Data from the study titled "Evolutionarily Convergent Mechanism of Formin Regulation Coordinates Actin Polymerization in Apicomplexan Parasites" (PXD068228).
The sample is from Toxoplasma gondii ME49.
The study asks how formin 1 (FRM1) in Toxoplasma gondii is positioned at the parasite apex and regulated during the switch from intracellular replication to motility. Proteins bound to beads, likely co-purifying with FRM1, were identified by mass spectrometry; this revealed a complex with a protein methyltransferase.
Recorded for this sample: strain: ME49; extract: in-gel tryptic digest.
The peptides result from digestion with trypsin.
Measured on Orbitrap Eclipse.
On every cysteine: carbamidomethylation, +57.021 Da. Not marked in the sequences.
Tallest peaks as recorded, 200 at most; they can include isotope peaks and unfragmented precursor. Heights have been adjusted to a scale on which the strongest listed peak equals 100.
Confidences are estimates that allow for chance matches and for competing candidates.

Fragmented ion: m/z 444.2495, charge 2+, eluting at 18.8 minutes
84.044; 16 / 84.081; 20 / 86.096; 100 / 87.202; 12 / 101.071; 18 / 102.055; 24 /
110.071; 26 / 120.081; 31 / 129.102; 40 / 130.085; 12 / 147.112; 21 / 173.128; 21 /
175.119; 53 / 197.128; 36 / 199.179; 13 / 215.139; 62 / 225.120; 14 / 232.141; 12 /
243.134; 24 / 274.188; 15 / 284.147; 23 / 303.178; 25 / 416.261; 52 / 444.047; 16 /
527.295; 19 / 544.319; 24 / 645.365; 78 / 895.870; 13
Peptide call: ELTQIQR (99%)
PTMs: none; Formula: C37H66N12O13; Calculated monoisotopic mass: 886.4872 Da; Precursor mass error: -3.1 ppm; Intensity explained: 62%; Bond coverage: 5 of 6; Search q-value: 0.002; Protein: Myosin-A (O00934); Taxon: Toxoplasma gondii; Residues the ladder does not order: E1-L2
Assignments: 86.096 immonium L/I; 645.365 y5; 215.139 a2; 175.119 y1; 416.261 y3; 303.178 y2; 243.134 b2; 102.055 a1; 544.319 y4; 527.295 y4-NH3; 101.071 immonium Q; 84.044 immonium E-H2O; 225.120 b2-H2O